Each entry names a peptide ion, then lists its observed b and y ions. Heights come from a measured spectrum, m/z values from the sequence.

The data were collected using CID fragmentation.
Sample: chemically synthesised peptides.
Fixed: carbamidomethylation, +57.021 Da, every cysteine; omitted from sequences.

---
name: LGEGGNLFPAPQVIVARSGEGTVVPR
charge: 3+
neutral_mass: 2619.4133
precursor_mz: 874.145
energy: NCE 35
peaks:
- [528.241, 1, "b6"]
- [614.344, 1, "y12++"]
- [628.378, 1, "y6"]
- [641.325, 2, "b7"]
- [788.394, 5, "b8"]
- [832.976, 4, "y16++"]
- [917.021, 100, "y18++"]
- [990.555, 50, "y19++"]
- [1047.097, 12, "y20++"]
- [1104.118, 4, "y21++"]
- [1132.629, 3, "y22++"]
- [1161.140, 3, "y23++"]

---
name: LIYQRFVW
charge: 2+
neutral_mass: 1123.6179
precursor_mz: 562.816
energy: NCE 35
peaks:
- [205.097, 34, "y1"]
- [227.175, 16, "b2"]
- [304.166, 7, "y2"]
- [390.239, 4, "b3"]
- [411.237, 5, "b6++"]
- [449.732, 24, "y6++"]
- [451.234, 2, "y3"]
- [460.771, 14, "b7++"]
- [506.274, 2, "y7++"]
- [518.297, 4, "b4"]
- [607.335, 9, "y4"]
- [674.398, 6, "b5"]
- [735.394, 10, "y5"]
- [821.467, 14, "b6"]
- [898.457, 65, "y6"]
- [920.535, 100, "b7"]

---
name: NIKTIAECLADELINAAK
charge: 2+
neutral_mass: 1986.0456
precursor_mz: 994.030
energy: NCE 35
peaks:
- [289.187, 4, "y3"]
- [356.229, 21, "b3"]
- [403.230, 39, "y4"]
- [457.277, 21, "b4"]
- [472.756, 7, "y9++"]
- [516.314, 32, "y5"]
- [522.281, 5, "b9++"]
- [529.298, 38, "y10++"]
- [557.800, 5, "b10++"]
- [570.361, 31, "b5"]
- [609.313, 4, "y11++"]
- [615.313, 15, "b11++"]
- [629.398, 33, "y6"]
- [641.398, 51, "b6"]
- [679.835, 2, "b12++"]
- [709.353, 21, "y13++"]
- [736.377, 7, "b13++"]
- [758.441, 51, "y7"]
- [765.895, 13, "y14++"]
- [770.441, 37, "b7"]
- [792.919, 20, "b14++"]
- [816.419, 17, "y15++"]
- [849.940, 28, "b15++"]
- [873.468, 75, "y8"]
- [880.467, 10, "y16++"]
- [885.459, 28, "b16++"]
- [920.977, 85, "b17++"]
- [930.471, 72, "b8"]
- [937.009, 59, "y17++"]
- [944.505, 77, "y9"]
- [1043.555, 57, "b9"]
- [1057.589, 41, "y10"]
- [1114.593, 47, "b10"]
- [1217.620, 64, "y11"]
- [1229.620, 29, "b11"]
- [1346.662, 76, "y12"]
- [1358.662, 19, "b12"]
- [1417.699, 100, "y13"]
- [1471.746, 31, "b13"]
- [1530.783, 24, "y14"]
- [1584.830, 38, "b14"]
- [1631.831, 83, "y15"]
- [1698.873, 11, "b15"]
- [1769.910, 8, "b16"]
- [1840.947, 5, "b17"]

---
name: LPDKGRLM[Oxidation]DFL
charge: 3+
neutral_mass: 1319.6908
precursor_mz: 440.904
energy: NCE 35
peaks:
- [132.102, 4, "y1"]
- [211.144, 1, "b2"]
- [279.170, 4, "y2"]
- [326.171, 1, "b3"]
- [464.258, 3, "b8++"]
- [498.271, 2, "y8++"]
- [521.771, 17, "b9++"]
- [555.784, 8, "y9++"]
- [595.305, 100, "b10++"]
- [604.311, 70, "y10++"]

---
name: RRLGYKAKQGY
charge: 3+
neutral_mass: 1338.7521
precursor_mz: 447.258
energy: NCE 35
peaks:
- [182.081, 26, "y1"]
- [239.103, 21, "y2"]
- [242.161, 3, "b4++"]
- [323.693, 3, "b5++"]
- [347.698, 6, "y6++"]
- [367.161, 9, "y3"]
- [387.740, 32, "b6++"]
- [423.259, 9, "b7++"]
- [426.294, 24, "b3"]
- [429.229, 18, "y7++"]
- [457.740, 3, "y8++"]
- [487.306, 100, "b8++"]
- [495.256, 6, "y4"]
- [551.336, 68, "b9++"]
- [566.293, 9, "y5"]
- [579.846, 41, "b10++"]
- [694.388, 3, "y6"]

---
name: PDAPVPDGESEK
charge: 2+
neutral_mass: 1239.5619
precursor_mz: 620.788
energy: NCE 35
peaks:
- [213.087, 15, "b2"]
- [284.124, 35, "b3"]
- [363.187, 8, "y3"]
- [381.177, 5, "b4"]
- [479.230, 4, "y9++"]
- [480.245, 36, "b5"]
- [492.230, 1, "y4"]
- [514.748, 24, "y10++"]
- [549.251, 13, "y5"]
- [572.262, 2, "y11++"]
- [577.298, 4, "b6"]
- [664.278, 2, "y6"]
- [692.325, 7, "b7"]
- [761.331, 100, "y7"]
- [860.400, 11, "y8"]
- [878.389, 3, "b9"]
- [957.452, 89, "y9"]
- [1028.490, 23, "y10"]
- [1094.464, 2, "b11"]
- [1143.516, 6, "y11"]

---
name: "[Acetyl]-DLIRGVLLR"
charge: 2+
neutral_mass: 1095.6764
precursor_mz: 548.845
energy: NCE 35
peaks:
- [175.119, 2, "y1"]
- [271.129, 3, "b2"]
- [401.287, 1, "y3"]
- [405.248, 1, "b7++"]
- [413.785, 2, "y7++"]
- [461.790, 2, "b8++"]
- [470.327, 100, "y8++"]
- [540.314, 3, "b4"]
- [557.377, 4, "y5"]
- [696.404, 5, "b6"]
- [809.488, 6, "b7"]
- [922.572, 5, "b8"]

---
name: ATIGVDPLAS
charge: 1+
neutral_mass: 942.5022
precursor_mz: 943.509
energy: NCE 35
peaks:
- [343.198, 2, "b4"]
- [387.224, 24, "y4"]
- [442.266, 3, "b5"]
- [502.251, 16, "y5"]
- [557.293, 19, "b6"]
- [654.346, 1, "b7"]
- [658.341, 8, "y7"]
- [767.430, 41, "b8"]
- [771.425, 19, "y8"]
- [838.467, 100, "b9"]

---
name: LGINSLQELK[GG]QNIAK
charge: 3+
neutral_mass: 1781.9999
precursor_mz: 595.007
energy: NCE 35
peaks:
- [171.113, 1, "b2"]
- [218.150, 7, "y2"]
- [284.197, 4, "b3"]
- [331.234, 4, "y3"]
- [398.240, 9, "b4"]
- [408.240, 10, "y6++"]
- [445.277, 12, "y4"]
- [464.782, 19, "y7++"]
- [485.272, 5, "b5"]
- [529.304, 9, "y8++"]
- [573.336, 29, "y5"]
- [598.356, 2, "b6"]
- [605.843, 2, "b10++"]
- [649.875, 28, "y10++"]
- [669.872, 4, "b11++"]
- [693.391, 24, "y11++"]
- [726.414, 10, "b7"]
- [726.894, 4, "b12++"]
- [750.412, 100, "y12++"]
- [783.436, 5, "b13++"]
- [806.954, 45, "y13++"]
- [815.473, 18, "y6"]
- [818.954, 6, "b14++"]
- [835.465, 81, "y14++"]
- [855.457, 9, "b8"]
- [928.557, 5, "y7"]
- [968.541, 8, "b9"]
- [1057.600, 5, "y8"]
- [1185.659, 1, "y9"]

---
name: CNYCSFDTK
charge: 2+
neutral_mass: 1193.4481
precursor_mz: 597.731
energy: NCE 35
peaks:
- [248.160, 56, "y2"]
- [275.081, 35, "b2"]
- [363.187, 24, "y3"]
- [438.144, 50, "b3"]
- [460.695, 8, "y7++"]
- [510.256, 21, "y4"]
- [517.716, 1, "y8++"]
- [685.207, 5, "b5"]
- [757.319, 84, "y6"]
- [832.275, 6, "b6"]
- [920.382, 100, "y7"]
- [947.302, 51, "b7"]
- [1034.425, 6, "y8"]
- [1048.350, 5, "b8"]

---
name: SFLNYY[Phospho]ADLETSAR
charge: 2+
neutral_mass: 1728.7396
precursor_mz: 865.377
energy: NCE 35
peaks:
- [246.156, 1, "y2"]
- [333.188, 10, "y3"]
- [348.192, 9, "b3"]
- [434.236, 41, "y4"]
- [462.235, 10, "b4"]
- [563.278, 54, "y5"]
- [625.298, 21, "b5"]
- [634.763, 13, "y10++"]
- [676.362, 57, "y6"]
- [691.785, 37, "y11++"]
- [748.327, 57, "y12++"]
- [791.389, 41, "y7"]
- [821.861, 8, "y13++"]
- [939.365, 12, "b7"]
- [1054.392, 13, "b8"]
- [1105.456, 100, "y9"]
- [1167.476, 19, "b9"]
- [1268.520, 74, "y10"]
- [1296.518, 19, "b10"]
- [1382.562, 52, "y11"]
- [1397.566, 5, "b11"]
- [1484.598, 2, "b12"]
- [1495.646, 4, "y12"]
- [1555.635, 4, "b13"]

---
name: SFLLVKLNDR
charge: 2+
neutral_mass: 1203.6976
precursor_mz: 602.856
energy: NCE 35
peaks:
- [175.119, 6, "y1"]
- [235.108, 30, "b2"]
- [290.146, 2, "y2"]
- [323.188, 4, "y5++"]
- [348.192, 55, "b3"]
- [372.722, 6, "y6++"]
- [401.265, 1, "b7++"]
- [404.189, 19, "y3"]
- [429.264, 22, "y7++"]
- [461.276, 27, "b4"]
- [485.806, 57, "y8++"]
- [515.800, 5, "b9++"]
- [517.273, 62, "y4"]
- [559.340, 7, "y9++"]
- [560.344, 20, "b5"]
- [645.368, 100, "y5"]
- [688.439, 2, "b6"]
- [744.436, 91, "y6"]
- [801.523, 10, "b7"]
- [857.520, 43, "y7"]
- [915.566, 2, "b8"]
- [970.604, 14, "y8"]
- [1030.593, 18, "b9"]